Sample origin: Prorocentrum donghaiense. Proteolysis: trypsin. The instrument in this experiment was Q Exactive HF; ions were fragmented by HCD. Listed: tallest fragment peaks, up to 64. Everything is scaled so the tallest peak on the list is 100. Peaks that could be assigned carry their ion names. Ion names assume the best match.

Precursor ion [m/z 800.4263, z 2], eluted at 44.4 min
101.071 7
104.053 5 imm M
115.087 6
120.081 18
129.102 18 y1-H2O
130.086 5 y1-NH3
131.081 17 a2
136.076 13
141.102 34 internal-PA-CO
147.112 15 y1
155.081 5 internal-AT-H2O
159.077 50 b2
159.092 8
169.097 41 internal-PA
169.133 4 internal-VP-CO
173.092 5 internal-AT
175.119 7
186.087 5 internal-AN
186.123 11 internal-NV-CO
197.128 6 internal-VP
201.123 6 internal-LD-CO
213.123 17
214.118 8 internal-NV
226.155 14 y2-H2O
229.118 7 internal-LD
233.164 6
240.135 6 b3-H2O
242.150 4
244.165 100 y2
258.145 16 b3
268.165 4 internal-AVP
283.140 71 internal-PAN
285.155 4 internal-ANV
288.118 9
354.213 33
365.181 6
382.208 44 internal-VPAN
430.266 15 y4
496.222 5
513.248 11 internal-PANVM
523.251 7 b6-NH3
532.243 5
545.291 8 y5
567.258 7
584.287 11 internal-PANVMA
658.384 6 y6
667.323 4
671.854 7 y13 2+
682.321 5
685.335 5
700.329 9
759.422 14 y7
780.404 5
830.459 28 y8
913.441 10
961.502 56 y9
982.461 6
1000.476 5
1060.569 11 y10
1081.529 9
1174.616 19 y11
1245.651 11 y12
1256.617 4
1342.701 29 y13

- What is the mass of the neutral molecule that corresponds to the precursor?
  1598.838 Da, from (m/z − 1.00728) × 2.

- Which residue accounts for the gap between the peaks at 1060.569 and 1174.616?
  The separation is 114.047, consistent with asparagine (N) at residue mass 114.043.

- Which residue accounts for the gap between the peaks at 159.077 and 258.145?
  The match is valine (V): gap 99.068, residue mass 99.068.

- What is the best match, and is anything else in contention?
  SAVPANVMATLDSVPK [confident]

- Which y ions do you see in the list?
  y1, y2, y4, y5, y6, y7, y8, y9, y10, y11, y12 and y13.

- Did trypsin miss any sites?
  No missed sites.